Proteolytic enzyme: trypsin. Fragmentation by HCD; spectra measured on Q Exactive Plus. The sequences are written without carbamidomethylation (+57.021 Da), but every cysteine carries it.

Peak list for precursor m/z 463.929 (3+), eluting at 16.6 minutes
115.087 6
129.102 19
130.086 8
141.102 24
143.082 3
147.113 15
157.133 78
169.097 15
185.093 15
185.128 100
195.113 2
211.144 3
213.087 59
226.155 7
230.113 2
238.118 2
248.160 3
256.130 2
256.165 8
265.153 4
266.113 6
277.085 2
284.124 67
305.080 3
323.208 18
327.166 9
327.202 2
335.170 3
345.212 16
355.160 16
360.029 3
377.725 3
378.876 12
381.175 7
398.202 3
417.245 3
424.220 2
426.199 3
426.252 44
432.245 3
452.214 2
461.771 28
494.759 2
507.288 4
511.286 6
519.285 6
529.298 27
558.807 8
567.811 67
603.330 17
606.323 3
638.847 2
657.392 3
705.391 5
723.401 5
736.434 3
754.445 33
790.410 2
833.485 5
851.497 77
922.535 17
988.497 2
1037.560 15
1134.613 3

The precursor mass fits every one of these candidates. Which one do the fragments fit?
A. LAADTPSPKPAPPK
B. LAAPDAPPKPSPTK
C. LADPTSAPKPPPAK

Answer: B
Totals of matched b and y ions: 7 for A, 21 for B and 4 for C.

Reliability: 0.99
Annotation:
  115.087 internal AA-CO
  129.102 y1-H2O
  130.086 y1-NH3
  141.102 internal AP-CO
  143.082 internal AA
  147.113 y1
  157.133 a2
  169.097 internal AP
  185.093 internal PS
  185.128 b2
  195.113 internal PP
  213.087 internal PD
  226.155 internal PK
  248.160 y2
  256.165 b3
  265.153 y5(2+)
  284.124 internal APD
  323.208 internal PPK
  327.202 y3-H2O
  345.212 y3
  355.160 internal AAPD
  377.725 y7(2+)
  378.876 y11(3+)
  381.175 internal PDAP
  417.245 y8-H2O(2+)
  426.252 y8(2+)
  432.245 y4
  461.771 y9(2+)
  511.286 y5-H2O
  519.285 y10(2+)
  529.298 y5
  558.807 y11-H2O(2+)
  567.811 y11(2+)
  603.330 y12(2+)
  606.323 internal PDAPPK
  638.847 y13(2+)
  657.392 y6
  736.434 y7-H2O
  754.445 y7
  833.485 y8-H2O
  851.497 y8
  922.535 y9
  1037.560 y10
  1134.613 y11